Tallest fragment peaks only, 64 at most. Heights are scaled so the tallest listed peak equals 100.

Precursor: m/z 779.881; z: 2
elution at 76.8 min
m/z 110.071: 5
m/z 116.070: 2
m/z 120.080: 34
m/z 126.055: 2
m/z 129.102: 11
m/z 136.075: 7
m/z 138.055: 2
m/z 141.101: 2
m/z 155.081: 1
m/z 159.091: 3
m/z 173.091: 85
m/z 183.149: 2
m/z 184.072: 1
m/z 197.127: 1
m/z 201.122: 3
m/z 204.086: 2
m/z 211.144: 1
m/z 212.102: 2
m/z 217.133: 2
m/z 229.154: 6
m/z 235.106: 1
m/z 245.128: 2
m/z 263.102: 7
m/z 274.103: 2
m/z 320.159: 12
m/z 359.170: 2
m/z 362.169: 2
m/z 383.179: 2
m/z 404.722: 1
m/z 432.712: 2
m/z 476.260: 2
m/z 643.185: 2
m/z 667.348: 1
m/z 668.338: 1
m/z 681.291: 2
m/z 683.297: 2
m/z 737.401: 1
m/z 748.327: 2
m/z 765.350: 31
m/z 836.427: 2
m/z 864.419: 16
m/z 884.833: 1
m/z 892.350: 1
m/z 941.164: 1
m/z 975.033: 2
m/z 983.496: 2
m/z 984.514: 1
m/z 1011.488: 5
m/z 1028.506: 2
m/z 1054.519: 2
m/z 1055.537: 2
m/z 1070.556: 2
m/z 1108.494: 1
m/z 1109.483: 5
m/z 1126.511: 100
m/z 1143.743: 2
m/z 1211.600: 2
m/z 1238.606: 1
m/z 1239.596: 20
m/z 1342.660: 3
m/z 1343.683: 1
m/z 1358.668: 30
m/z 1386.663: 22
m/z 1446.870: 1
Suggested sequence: RGVYSSDVFDIFPG
Posterior probability: 0.99
Lower-ranked matches: nothing close
Mods: none | Backbone bonds with an ion: 7 of 13 | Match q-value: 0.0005 | Protein match: Ceruloplasmin (CP, P00450) | Taxon: Homo sapiens | Measured neutral mass: 1557.747 Da | Residues the ladder does not order: R1-Y4, S5-D7, P13-G14
Fragment ions:
1126.511 b10
173.091 y2
120.080 F immonium
765.350 b7
1358.668 a12
1386.663 b12
1239.596 b11
864.419 b8
320.159 y3
136.075 Y immonium
263.102 int. FD
1109.483 b10-NH3
1011.488 b9
432.712 b8++
383.179 b7++
1211.600 a11
245.128 int. FP
362.169 int. DVF
748.327 b7-NH3
217.133 int. FP-CO
476.260 b4
836.427 a8
983.496 a9
1108.494 b10-H2O
235.106 int. FD-CO
155.081 y2-H2O

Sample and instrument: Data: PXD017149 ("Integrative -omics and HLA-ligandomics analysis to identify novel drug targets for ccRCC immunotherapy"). Taxonomy: Homo sapiens. A protease was not used on the sample before the peptides were measured. Instrument: LTQ Orbitrap; fragmentation: HCD.